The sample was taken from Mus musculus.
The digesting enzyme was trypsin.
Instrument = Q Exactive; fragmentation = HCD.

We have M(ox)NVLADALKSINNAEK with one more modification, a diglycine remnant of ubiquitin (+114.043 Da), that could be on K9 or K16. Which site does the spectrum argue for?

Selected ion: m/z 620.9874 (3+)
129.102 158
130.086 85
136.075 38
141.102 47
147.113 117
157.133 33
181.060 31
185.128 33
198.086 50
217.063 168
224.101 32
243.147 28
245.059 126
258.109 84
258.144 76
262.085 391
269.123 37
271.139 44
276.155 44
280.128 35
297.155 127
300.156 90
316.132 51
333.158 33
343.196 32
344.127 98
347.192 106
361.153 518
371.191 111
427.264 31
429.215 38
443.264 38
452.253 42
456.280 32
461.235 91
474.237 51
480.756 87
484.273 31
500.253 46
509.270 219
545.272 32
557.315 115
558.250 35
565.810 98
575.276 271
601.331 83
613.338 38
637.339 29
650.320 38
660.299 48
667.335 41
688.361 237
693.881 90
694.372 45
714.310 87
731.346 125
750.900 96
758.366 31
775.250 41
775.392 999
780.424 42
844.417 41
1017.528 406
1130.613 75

Ion evidence (y1+ at 147.113, y6+ at 688.361 and y7+ at 775.392) fits K9, not K16. The modification sits at K9, so the peptide is M(ox)NVLADALK(gg)SINNAEK.

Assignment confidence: 99%
Peak identities:
129.102 → y1-H2O+
130.086 → y1-NH3+
147.113 → y1+
157.133 → int LA-CO
185.128 → int LA
198.086 → b2-CH4SO+
245.059 → b2-NH3+
258.109 → int ADA
258.144 → y2-H2O+
262.085 → b2+
276.155 → y2+
297.155 → b3-CH4SO+
300.156 → int LAD
333.158 → a3+
344.127 → b3-NH3+
347.192 → y3+
361.153 → b3+
371.191 → int LADA
427.264 → int ALK(gg)
461.235 → y4+
474.237 → b4+
509.270 → y8++
545.272 → b5+
558.250 → y5-NH3+
565.810 → y9++
575.276 → y5+
601.331 → y10++
660.299 → b6+
667.335 → b7-CH4SO+
688.361 → y6+
714.310 → b7-NH3+
750.900 → y13++
758.366 → y7-NH3+
775.392 → y7+
780.424 → b8-CH4SO+
844.417 → b8+
1017.528 → y8+
1130.613 → y9+